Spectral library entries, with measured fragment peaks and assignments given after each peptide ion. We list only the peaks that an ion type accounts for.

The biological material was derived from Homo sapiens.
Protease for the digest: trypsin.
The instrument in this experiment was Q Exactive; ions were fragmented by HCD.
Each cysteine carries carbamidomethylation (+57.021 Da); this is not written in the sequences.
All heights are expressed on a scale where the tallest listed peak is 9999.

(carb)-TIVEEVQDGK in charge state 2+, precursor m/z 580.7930
1016.525 [983] = y9 / 903.441 [7660] = y8 / 886.417 [428] = y8-NH3 / 804.372 [8534] = y7 / 786.363 [2221] = y7-H2O
675.330 [3808] = y6 / 657.320 [879] = y6-H2O / 546.287 [3015] = y5 / 486.256 [469] = b4 / 457.229 [338] = int. VEEV
447.220 [3100] = y4 / 430.192 [2030] = y4-NH3 / 429.208 [1214] = y4-H2O / 358.160 [1442] = int. VEE / 357.213 [2311] = b3
357.177 [360] = int. EVQ / 343.161 [688] = int. VQD / 339.166 [354] = int. EVQ-H2O / 329.218 [503] = a3 / 319.161 [3266] = y3
301.114 [360] = int. QDG / 259.092 [710] = int. EE / 258.145 [4560] = b2 / 244.093 [503] = int. QD / 240.134 [9999] = b2-H2O
230.150 [399] = a2 / 229.118 [1629] = int. VE / 228.134 [687] = int. VQ / 213.160 [524] = int. IV / 204.134 [2020] = y2
201.123 [1409] = int. VE-CO / 185.165 [1272] = int. IV-CO / 147.113 [1017] = y1 / 145.061 [1459] = b1 / 130.086 [363] = y1-NH3
129.102 [1778] = y1-H2O
P(correct): 90%

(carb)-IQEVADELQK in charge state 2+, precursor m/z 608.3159
1059.529 [807] = y9 / 1042.499 [1510] = y9-NH3 / 931.472 [6025] = y8 / 913.462 [1332] = y8-H2O / 802.429 [6069] = y7
703.361 [9999] = y6 / 632.325 [3698] = y5 / 521.264 [4504] = y9-H2O++ / 517.298 [2588] = y4 / 513.267 [966] = b4
429.197 [1599] = int. ADEL / 415.182 [655] = int. EVAD / 414.198 [4213] = b3 / 397.171 [1302] = b3-NH3 / 388.255 [1836] = y3
371.192 [2873] = int. ELQ / 358.160 [767] = int. DEL / 357.177 [818] = int. QEV / 340.150 [1231] = int. DEL-H2O / 316.113 [1754] = int. ADE
285.155 [5263] = b2 / 275.171 [2428] = y2 / 268.129 [1520] = b2-NH3 / 258.145 [1946] = y2-NH3 / 258.108 [4502] = int. QE
257.160 [1670] = a2 / 245.076 [590] = int. DE / 242.150 [3820] = int. LQ / 240.097 [1373] = int. QE-H2O / 230.113 [873] = int. QE-CO
157.097 [3149] = b1 / 147.113 [2661] = y1 / 130.086 [1005] = y1-NH3 / 129.102 [7094] = a1
P(correct): 85%